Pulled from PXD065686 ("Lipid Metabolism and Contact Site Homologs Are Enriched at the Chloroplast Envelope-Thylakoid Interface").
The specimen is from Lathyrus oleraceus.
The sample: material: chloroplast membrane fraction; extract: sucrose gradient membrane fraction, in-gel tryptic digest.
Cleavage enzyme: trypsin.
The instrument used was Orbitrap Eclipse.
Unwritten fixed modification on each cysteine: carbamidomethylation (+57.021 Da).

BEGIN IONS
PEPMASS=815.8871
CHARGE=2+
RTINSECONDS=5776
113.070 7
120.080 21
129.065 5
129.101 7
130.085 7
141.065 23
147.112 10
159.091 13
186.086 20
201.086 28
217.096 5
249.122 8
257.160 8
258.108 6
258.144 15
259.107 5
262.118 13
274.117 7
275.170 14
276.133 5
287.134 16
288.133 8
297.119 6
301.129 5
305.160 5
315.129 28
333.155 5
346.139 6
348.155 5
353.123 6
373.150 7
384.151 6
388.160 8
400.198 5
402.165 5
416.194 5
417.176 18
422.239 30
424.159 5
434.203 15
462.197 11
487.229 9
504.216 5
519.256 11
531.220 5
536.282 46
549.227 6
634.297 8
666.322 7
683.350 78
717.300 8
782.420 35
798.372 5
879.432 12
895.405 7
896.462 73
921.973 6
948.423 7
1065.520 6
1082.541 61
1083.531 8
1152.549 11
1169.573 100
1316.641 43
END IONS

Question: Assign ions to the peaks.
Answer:
120.080 imm F
129.065 GA internal
129.101 y1-H2O
130.085 y1-NH3
147.112 y1
159.091 imm W
186.086 b3
201.086 AE internal
257.160 y2-H2O
258.108 GAE internal
258.144 y2-NH3
262.118 FN internal
274.117 SW internal
275.170 y2
276.133 FQ internal
287.134 a4
297.119 b4-H2O
301.129 WN internal
315.129 b4
348.155 AEF internal
388.160 SWN internal
400.198 WNV internal
422.239 y3
434.203 a5
462.197 b5
487.229 SWNV internal
519.256 y4-NH3
531.220 b6-H2O
536.282 y4
549.227 b6
666.322 y5-NH3
683.350 y5
717.300 b7-H2O
782.420 y6
879.432 y7-NH3
896.462 y7
948.423 b9
1065.520 y8-NH3
1082.541 y8
1152.549 y9-NH3
1169.573 y9
1316.641 y10

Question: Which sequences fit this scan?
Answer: GGAEFSWNVFNFQK
Confidence in the match: almost certain, 99%